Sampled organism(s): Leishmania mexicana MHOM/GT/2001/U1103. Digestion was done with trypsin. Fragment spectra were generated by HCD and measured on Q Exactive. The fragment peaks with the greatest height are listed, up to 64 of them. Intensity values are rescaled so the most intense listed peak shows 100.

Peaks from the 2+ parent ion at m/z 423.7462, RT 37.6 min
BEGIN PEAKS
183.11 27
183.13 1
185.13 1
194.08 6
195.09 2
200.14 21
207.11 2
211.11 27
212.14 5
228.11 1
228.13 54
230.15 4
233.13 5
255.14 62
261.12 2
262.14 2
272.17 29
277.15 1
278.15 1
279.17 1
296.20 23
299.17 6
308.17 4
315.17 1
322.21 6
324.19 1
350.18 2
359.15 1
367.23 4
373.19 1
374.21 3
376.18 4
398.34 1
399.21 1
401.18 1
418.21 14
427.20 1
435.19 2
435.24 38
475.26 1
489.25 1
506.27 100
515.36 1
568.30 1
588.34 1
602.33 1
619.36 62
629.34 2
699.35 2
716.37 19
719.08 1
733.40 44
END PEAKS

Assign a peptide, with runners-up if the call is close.
LNIAYPR
How sure: 0.99
Close rivals: none

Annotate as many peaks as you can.
185.13: internal IA; 200.14: a2; 211.11: b2-NH3; 228.13: b2; 233.13: internal YP-CO; 255.14: y2-NH3; 261.12: internal YP; 272.17: y2; 299.17: internal NIA; 324.19: b3-NH3; 418.21: y3-NH3; 435.24: y3; 489.25: y4-NH3; 506.27: y4; 602.33: y5-NH3; 619.36: y5; 716.37: y6-NH3; 733.40: y6

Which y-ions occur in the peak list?
y2, y3, y4, y5 and y6.